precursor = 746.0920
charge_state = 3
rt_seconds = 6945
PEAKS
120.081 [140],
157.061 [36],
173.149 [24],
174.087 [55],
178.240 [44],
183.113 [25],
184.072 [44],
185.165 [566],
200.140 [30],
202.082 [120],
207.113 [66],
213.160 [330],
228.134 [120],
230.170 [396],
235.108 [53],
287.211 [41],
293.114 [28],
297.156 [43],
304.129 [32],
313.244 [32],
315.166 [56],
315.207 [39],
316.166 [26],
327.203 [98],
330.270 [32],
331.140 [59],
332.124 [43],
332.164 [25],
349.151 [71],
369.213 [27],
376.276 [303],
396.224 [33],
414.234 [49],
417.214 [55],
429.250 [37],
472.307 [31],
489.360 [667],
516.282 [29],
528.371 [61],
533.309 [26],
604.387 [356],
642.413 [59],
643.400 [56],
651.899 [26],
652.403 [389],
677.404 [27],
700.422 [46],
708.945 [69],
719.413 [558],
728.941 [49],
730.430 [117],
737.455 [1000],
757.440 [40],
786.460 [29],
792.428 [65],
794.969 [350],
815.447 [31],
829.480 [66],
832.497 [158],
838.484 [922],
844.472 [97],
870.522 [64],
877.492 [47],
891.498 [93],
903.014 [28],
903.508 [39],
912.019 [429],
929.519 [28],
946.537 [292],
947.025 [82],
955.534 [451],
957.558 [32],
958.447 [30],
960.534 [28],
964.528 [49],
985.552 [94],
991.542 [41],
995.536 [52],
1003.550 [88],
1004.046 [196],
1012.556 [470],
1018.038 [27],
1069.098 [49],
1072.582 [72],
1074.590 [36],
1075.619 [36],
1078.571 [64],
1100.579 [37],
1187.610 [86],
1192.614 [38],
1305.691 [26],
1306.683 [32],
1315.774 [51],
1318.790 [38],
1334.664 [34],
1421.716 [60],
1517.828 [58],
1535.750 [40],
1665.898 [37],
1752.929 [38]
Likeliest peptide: VLNSFSDGLK[TMT6plex]NIDDLK[TMT6plex]
Conf.: 99%
Mods: a TMT 6/10/11-plex tag on K10 and a TMT 6/10/11-plex tag on K16
Mass error: +1.1 ppm
Share of listed intensity explained: 80%
Bond coverage: 15 of 15
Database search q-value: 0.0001
Neutral mass: 2235.254 Da
Order not shown by the fragments: none
Marked peaks:
376.276	y1+ +K[TMT6plex]
489.360	y2+ +L
604.387	y3+ +D
719.413	y4+ +D
832.497	y5+ +I
946.537	y6+ +N
652.403	y7++ +K[TMT6plex]
708.945	y8++ +L
737.455	y9++ +G
794.969	y10++ +D
838.484	y11++ +S
912.019	y12++ +F
955.534	y13++ +S
1012.556	y14++ +N
1069.098	y15++ +L
213.160	b2+ +VL
327.203	b3+ +N
414.234	b4+ +S
929.519	y6-NH3+
643.400	y7-H2O++
728.941	y9-NH3++
786.460	y10-NH3++
829.480	y11-H2O++
903.014	y12-H2O++
903.508	y12-NH3++
947.025	y13-NH3++
1003.550	y14-H2O++
1004.046	y14-NH3++
396.224	b4-H2O+
185.165	a2+
174.087	internal-NS-CO
184.072	internal-NS-H2O
200.140	internal-LN-CO
202.082	internal-NS
207.113	internal-SF-CO
228.134	internal-LN
235.108	internal-SF
297.156	internal-LNS-H2O
315.166	internal-LNS
331.140	internal-NSF-H2O
349.151	internal-NSF
472.307	internal-K[TMT6plex]N
528.371	internal-GLK[TMT6plex]
642.413	internal-GLK[TMT6plex]N
700.422	internal-K[TMT6plex]NID
120.081	Imm-F
230.170	tag ion

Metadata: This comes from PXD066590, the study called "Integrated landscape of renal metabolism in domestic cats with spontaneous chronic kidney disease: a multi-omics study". The sample originates from Felis catus. Sample details: material: kidney medulla. The proteins underwent trypsin digestion. For these measurements the instrument was Orbitrap Fusion Lumos.